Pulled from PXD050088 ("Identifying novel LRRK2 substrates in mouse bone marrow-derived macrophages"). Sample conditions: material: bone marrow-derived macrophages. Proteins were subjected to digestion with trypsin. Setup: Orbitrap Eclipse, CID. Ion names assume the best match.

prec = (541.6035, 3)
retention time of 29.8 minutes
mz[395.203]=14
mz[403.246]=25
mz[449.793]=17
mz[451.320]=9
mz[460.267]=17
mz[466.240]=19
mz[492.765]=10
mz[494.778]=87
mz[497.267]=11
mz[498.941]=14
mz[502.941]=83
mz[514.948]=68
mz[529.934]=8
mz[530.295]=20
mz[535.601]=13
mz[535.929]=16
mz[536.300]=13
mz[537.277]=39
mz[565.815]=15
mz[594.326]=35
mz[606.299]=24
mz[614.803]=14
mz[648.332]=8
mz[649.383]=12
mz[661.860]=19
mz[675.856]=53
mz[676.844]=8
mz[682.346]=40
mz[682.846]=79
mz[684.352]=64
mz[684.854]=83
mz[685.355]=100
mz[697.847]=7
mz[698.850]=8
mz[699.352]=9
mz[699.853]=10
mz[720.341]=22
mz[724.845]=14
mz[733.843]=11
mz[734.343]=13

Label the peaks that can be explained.
  395.203 y3+ +GYR
  466.240 y4+ +A
  537.277 y5+ +A
  536.300 b3+ +(+304.21)-SSG
  649.383 b4+ +L
  403.246 b5++ +R
  460.267 b6++ +N
  614.803 b9++ +S(+79.97)AA
  724.845 b11++ +GY
  606.299 y6-H3PO4+
  720.341 y7-H3PO4+
  494.778 b7-H3PO4++
  530.295 b8-H3PO4++
  565.815 b9-H3PO4++
  594.326 b10-H3PO4++
  675.856 b11-H3PO4++
  535.601 p-H2O+++
  535.929 p-NH3+++

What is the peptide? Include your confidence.
(+304.21)-SSGLRNS(+79.97)AAGYR
Estimated confidence: 99%
Other contenders: none in contention